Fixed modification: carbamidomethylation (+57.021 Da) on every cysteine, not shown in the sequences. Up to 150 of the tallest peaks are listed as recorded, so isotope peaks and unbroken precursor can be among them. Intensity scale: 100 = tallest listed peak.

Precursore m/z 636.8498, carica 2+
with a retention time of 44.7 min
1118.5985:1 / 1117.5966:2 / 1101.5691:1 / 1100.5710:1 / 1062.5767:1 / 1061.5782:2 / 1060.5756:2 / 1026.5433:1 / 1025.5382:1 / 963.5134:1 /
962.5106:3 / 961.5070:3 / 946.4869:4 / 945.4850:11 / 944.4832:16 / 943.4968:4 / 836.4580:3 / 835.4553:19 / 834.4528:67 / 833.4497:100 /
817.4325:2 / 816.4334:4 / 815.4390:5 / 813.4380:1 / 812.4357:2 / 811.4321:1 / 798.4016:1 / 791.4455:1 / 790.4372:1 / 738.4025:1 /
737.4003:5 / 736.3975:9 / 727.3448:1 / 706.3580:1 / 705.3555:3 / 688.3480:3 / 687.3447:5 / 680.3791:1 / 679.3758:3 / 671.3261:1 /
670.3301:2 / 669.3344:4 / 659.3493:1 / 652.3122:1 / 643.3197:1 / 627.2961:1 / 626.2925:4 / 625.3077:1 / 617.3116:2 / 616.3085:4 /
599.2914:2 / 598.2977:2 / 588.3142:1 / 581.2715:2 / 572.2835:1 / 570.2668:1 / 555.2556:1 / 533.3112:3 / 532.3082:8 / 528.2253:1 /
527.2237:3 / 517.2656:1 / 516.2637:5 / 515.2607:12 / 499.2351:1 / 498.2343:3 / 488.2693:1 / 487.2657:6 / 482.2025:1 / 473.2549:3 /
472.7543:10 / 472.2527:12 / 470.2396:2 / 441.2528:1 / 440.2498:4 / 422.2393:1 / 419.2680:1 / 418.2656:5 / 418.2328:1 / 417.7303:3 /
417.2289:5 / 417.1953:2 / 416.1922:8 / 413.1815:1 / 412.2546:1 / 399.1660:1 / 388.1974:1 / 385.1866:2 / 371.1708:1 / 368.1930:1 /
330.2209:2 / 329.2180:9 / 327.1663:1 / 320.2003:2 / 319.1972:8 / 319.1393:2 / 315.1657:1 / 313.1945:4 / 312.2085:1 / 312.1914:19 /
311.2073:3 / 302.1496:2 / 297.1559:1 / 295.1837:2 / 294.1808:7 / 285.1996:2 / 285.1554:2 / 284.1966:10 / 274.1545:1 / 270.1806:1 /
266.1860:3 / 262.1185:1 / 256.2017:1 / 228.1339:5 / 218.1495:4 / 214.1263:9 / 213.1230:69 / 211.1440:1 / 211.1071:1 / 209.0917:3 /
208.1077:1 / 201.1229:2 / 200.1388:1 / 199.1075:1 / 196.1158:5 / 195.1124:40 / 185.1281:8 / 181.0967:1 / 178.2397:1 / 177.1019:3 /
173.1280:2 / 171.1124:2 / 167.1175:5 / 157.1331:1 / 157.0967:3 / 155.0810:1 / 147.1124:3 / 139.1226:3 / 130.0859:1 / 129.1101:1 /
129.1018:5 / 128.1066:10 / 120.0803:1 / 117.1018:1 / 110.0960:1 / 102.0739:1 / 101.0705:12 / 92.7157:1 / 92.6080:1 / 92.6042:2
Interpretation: (ac)-LGVQPGFNVTAK
Conf.: strong, 85%
Alternative assignments: something unlisted (very weak, 15%)
Monoisotopic mass: 1271.6874 Da; Precursor error: -1.8 ppm; Explained intensity: 82%; Backbone bonds with an ion: 11 of 11; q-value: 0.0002
Fragment ions: 101.0705 (immonium Q); 102.0739 (immonium Q isotope); 120.0803 (immonium F); 128.1066 (a1); 129.1018 (y1-H2O); 129.1101 (a1 isotope); 130.0859 (y1-NH3); 147.1124 (y1); 155.0810 (int. PG); 157.0967 (int. GV); 185.1281 (a2); 195.1124 (b2-H2O); 196.1158 (b2-H2O isotope); 200.1388 (y2-H2O); 201.1229 (y2-NH3); 213.1230 (b2); 214.1263 (b2 isotope); 218.1495 (y2); 228.1339 (int. VQ); 262.1185 (int. FN); 284.1966 (a3); 285.1554 (int. GVQ); 285.1996 (a3 isotope); 294.1808 (b3-H2O); 295.1837 (b3-H2O isotope); 297.1559 (int. NVT-H2O); 302.1496 (int. PGF); 312.1914 (b3); 313.1945 (b3 isotope); 315.1657 (int. NVT); 319.1393 (int. GFN); 319.1972 (y3); 320.2003 (y3 isotope); 412.2546 (a4); 416.1922 (int. PGFN); 417.1953 (int. PGFN isotope); 417.2289 (y8^2+); 417.7303 (y8^2+ isotope); 418.2328 (y8^2+ 2nd isotope); 418.2656 (y4); 419.2680 (y4 isotope); 422.2393 (b4-H2O); 440.2498 (b4); 441.2528 (b4 isotope); 472.2527 (y9-H2O^2+); 472.7543 (y9-H2O^2+ isotope); 473.2549 (y9-H2O^2+ 2nd isotope); 515.2607 (int. PGFNV); 516.2637 (int. PGFNV isotope); 517.2656 (int. PGFNV 2nd isotope); 532.3082 (y5); 533.3112 (y5 isotope); 616.3085 (int. PGFNVT); 617.3116 (int. PGFNVT isotope); 679.3758 (y6); 680.3791 (y6 isotope); 736.3975 (y7); 737.4003 (y7 isotope); 738.4025 (y7 2nd isotope); 815.4390 (y8-H2O); 833.4497 (y8); 834.4528 (y8 isotope); 835.4553 (y8 2nd isotope); 836.4580 (y8 3rd isotope); 943.4968 (y9-H2O); 944.4832 (y9-NH3); 945.4850 (y9-NH3 isotope); 946.4869 (y9-NH3 2nd isotope); 961.5070 (y9); 962.5106 (y9 isotope); 963.5134 (y9 2nd isotope); 1060.5756 (y10); 1061.5782 (y10 isotope); 1062.5767 (y10 2nd isotope); 1100.5710 (y11-NH3); 1101.5691 (y11-NH3 isotope); 1117.5966 (y11); 1118.5985 (y11 isotope)

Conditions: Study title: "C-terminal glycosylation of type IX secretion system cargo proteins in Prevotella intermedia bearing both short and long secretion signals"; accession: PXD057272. The sample was sourced from Prevotella intermedia ATCC 25611 = DSM 20706. The study characterises C-terminal glycosylation and signal cleavage of type IX secretion system cargo proteins in Prevotella intermedia, which carry short or long C-terminal signal domains. Membrane and outer membrane vesicle fractions were partially deglycosylated, separated by SDS-PAGE into gel segments and analysed by LC-MS/MS; culture fluid proteins below 10 kDa were analysed to locate cleavage sites. Sample details: strain: ATCC 25611; medium: brain-heart infusion and tryptic soy broth with hemin, vitamin K and cysteine; time: 24 h growth. Proteins were proteolysed with trypsin. MS/MS on Orbitrap Fusion Lumos, fragmentation by HCD.